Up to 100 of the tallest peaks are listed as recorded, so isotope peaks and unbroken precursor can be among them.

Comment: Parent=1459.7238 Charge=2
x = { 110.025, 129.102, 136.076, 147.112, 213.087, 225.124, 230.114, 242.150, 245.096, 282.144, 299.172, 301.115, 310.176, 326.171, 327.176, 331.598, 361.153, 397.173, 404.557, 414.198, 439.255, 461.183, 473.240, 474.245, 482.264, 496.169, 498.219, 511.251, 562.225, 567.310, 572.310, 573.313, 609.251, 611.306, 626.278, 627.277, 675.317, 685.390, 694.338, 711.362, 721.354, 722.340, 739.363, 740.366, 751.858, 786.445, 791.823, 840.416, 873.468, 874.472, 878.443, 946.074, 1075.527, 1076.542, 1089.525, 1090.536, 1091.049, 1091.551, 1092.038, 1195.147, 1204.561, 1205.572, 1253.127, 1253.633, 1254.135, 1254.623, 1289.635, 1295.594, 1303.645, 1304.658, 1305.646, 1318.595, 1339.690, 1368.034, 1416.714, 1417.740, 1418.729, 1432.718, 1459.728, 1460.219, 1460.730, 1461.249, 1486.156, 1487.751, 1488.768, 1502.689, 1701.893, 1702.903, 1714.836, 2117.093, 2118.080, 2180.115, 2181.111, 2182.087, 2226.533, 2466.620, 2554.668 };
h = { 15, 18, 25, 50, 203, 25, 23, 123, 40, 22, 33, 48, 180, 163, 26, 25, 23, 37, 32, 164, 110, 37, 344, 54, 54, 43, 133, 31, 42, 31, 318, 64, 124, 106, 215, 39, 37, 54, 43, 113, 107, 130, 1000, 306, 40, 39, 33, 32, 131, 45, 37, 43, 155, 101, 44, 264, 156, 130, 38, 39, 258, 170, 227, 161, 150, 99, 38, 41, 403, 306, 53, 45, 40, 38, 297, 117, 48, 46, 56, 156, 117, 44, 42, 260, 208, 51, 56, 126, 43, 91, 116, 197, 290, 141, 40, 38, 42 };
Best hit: LQGDPDLPM[Oxidation]SFTLAIVESDSTIVYYK (confidence 0.99)
Formula: C132H204N28O44S; Monoisotopic mass: 2917.4307 Da; Share of listed intensity explained: 68%; Bonds covered: 20 of 25; Protein match: tRNA-splicing endonuclease subunit Sen15 (TSEN15, Q8WW01); Location: 129-154; Organism: Homo sapiens
Interpreted peaks:
y1-H2O+	129.102
Imm-Y	136.076
y1+	147.112
internal-DP	213.087
b2-NH3+	225.124
b2+	242.150
internal-PM[Oxidation]	245.096
b3-NH3+	282.144
b3+	299.172
internal-QGD	301.115
y2+	310.176
internal-PDL	326.171
internal-PDL isotope	327.176
b4-NH3+	397.173
b4+	414.198
y3+	473.240
y3+ isotope	474.245
b5+	511.251
y4+	572.310
y4+ isotope	573.313
b6-NH3+	609.251
b6+	626.278
b6+ isotope	627.277
y5+	685.390
a7+	711.362
b7-H2O+	721.354
b7-NH3+	722.340
b7+	739.363
b7+ isotope	740.366
y6+	786.445
y7+	873.468
y7+ isotope	874.472
y9+	1075.527
y19++	1090.536
y10+	1204.561
y10+ isotope	1205.572
y22++	1253.127
y22++ isotope	1253.633
y22++ 2nd isotope	1254.135
y11+	1303.645
y11+ isotope	1304.658
b12+	1318.595
y12+	1416.714
prec++	1459.728
prec++ isotope	1460.219
prec++ 2nd isotope	1460.730
y13+	1487.751
y15+	1701.893

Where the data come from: The sample comes from Homo sapiens. The digestion used trypsin. Method used for fragmentation: HCD.